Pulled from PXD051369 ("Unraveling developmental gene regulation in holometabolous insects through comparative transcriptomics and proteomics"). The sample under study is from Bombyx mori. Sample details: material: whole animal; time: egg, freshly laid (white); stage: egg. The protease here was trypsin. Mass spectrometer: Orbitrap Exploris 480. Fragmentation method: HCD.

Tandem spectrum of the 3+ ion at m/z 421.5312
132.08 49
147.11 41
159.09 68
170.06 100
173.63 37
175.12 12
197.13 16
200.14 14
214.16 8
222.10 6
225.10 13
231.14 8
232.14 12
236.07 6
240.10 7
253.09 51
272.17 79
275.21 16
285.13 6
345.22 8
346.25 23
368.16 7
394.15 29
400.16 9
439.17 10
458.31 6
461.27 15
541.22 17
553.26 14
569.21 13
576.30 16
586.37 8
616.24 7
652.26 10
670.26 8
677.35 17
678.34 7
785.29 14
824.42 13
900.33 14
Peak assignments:
- 147.11: y_1
- 159.09: immonium W
- 173.63: y_3 2+
- 231.14: y_4 2+
- 275.21: y_2
- 346.25: y_3
- 400.16: internal DHF
- 439.17: b_3
- 461.27: y_4
- 576.30: y_5
- 677.35: y_6
- 824.42: y_7
What it could be:
1. WDHFTDDAKK [confident]
PTMs: none | Formula: C57H79N15O18 | Theoretical neutral mass: 1261.5728 Da | Error: -0.8 ppm | Intensity explained: 34% | Source protein: Egg-specific protein (693022, Q17219) | Protein positions: 161-170 | Residues whose order the peaks leave open: W1-H3